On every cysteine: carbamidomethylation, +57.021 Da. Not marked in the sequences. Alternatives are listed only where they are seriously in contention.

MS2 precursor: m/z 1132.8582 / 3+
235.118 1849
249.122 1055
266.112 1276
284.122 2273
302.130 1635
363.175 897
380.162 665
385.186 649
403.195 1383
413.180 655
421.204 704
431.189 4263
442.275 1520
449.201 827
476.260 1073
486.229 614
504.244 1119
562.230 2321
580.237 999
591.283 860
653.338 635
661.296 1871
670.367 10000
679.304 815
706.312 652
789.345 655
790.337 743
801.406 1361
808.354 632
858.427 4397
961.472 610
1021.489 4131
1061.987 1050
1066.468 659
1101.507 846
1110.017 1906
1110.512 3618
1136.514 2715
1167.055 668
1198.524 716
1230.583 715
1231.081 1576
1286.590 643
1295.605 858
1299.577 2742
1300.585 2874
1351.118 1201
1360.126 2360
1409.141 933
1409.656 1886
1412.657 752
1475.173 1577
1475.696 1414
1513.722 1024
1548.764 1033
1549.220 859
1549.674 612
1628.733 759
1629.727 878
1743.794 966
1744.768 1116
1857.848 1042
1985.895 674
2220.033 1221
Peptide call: EATFMVEEGALPHQIDDTLYDYGMPMGPLR
P(correct): 99%
Molecular formula: C150H226N36O48S3
Calculated mass: 3395.5512 Da
Precursor error: +0.5 ppm
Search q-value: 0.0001
Protein: Peroxisomal bifunctional enzyme (TRIADDRAFT_63801, B3RQJ3)
Residues: 461-490
Stretches of unproven order: E1-T3, G9-L11, P12-H13, Q14-D16, T18-L19, P25-M26, G27-R30
Peak annotations: 235.118 internal-PH | 249.122 internal-TF | 284.122 b3-H2O | 302.130 b3 | 363.175 internal-PHQ | 380.162 internal-TFM | 421.204 y8-NH3 2+ | 431.189 b4-H2O | 442.275 y4 | 449.201 b4 | 476.260 internal-LPHQ | 562.230 b5-H2O | 580.237 b5 | 591.283 internal-PHQID | 653.338 y6-NH3 | 661.296 b6-H2O | 670.367 y6 | 679.304 b6 | 706.312 internal-PHQIDD | 790.337 b7-H2O | 801.406 y7 | 808.354 b7 | 858.427 y8 | 1021.489 y9 | 1101.507 y19-NH3 2+ | 1110.017 y19 2+ | 1110.512 y19 2+ 13C | 1136.514 y10 | 1230.583 y22 2+ | 1231.081 y22 2+ 13C | 1286.590 y23-NH3 2+ | 1299.577 y11 | 1300.585 y11 13C | 1351.118 y24-NH3 2+ | 1409.141 y25 2+ | 1412.657 b13 | 1513.722 y13 | 1628.733 y14 | 1629.727 y14 13C

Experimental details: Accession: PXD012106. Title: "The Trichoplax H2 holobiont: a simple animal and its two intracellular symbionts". This one is from Trichoplax sp. H2. Sample details: material: whole animals. Protease used: trypsin. Tandem mass spectra were obtained on Q Exactive by means of HCD fragmentation.